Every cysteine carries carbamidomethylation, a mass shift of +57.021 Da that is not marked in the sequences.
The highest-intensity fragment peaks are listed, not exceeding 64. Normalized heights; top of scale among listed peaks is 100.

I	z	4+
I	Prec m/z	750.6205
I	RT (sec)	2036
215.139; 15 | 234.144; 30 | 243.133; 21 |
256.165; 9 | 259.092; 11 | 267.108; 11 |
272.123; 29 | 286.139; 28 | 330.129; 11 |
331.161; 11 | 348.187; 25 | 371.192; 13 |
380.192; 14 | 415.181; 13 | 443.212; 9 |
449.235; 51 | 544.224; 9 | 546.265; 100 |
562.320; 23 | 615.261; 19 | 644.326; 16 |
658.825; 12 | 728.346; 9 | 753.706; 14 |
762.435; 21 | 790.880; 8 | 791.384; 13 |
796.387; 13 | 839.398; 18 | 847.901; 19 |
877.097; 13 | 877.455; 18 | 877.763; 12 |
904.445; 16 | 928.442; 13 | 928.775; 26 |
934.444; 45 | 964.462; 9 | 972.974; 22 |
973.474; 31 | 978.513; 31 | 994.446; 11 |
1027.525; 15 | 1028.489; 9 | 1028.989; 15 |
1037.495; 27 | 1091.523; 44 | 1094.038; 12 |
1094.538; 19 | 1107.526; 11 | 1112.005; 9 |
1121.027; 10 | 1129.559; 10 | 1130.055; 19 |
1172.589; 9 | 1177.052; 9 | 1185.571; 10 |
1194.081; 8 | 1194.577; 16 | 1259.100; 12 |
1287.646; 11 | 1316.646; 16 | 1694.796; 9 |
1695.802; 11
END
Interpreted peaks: 449.235: y4, 934.444: y26+++, 973.474: y18++ 13C, 978.513: y9, 234.144: y2, 272.123: int. VGD, 286.139: int. GDL, 1037.495: y19++, 348.187: y3, 562.320: y5, 972.974: y18++, 243.133: int. LE, 762.435: y7, 1130.055: y21++ 13C, 847.901: y16++, 1094.538: y20++ 13C, 877.455: y8, 839.398: y23+++, 1316.646: y13, 904.445: y17++, 1194.577: y22++ 13C, 644.326: b12-H2O++, 215.139: int. IT, 1028.989: y19-NH3++, 380.192: int. IEH, 371.192: b4, 796.387: y22+++, 415.181: int. GDLE, 877.097: y24+++, 791.384: y15++ 13C, 1094.038: y20++, 658.825: y13++, 259.092: int. EE, 1695.802: y16 13C, 1287.646: b12-H2O, 331.161: y3-NH3, 267.108: int. EH, 330.129: int. EEA, 1129.559: y21++, 1185.571: y22-NH3++, 1028.489: y19-H2O++, 1172.589: y11, 443.212: int. LEEA, 964.462: y18-NH3++, 1694.796: y16, 256.165: b3, 1194.081: y22++, 790.880: y15++
Peptide call: VVGDLEEAIEHINTYGSGHTDSIITNSK
Certainty: confident, 99%
Could also be: nothing close
Mods: none
Calculated mass: 2998.4520 Da
Precursor mass error: +0.3 ppm
Explained intensity: 72%
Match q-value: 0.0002
Measured neutral mass: 2998.453 Da

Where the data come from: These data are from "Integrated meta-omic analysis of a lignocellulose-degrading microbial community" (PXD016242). Recorded for this sample: organism: SEM1b microbial consortium (Ruminiclostridium thermocellum, Coprothermobacter proteolyticus, Methanothermobacter thermautotrophicus and others); material: cells from culture; medium: spruce cellulose medium; time: 13 h. Proteins were digested with trypsin. Spectra were recorded on Q Exactive using HCD fragmentation.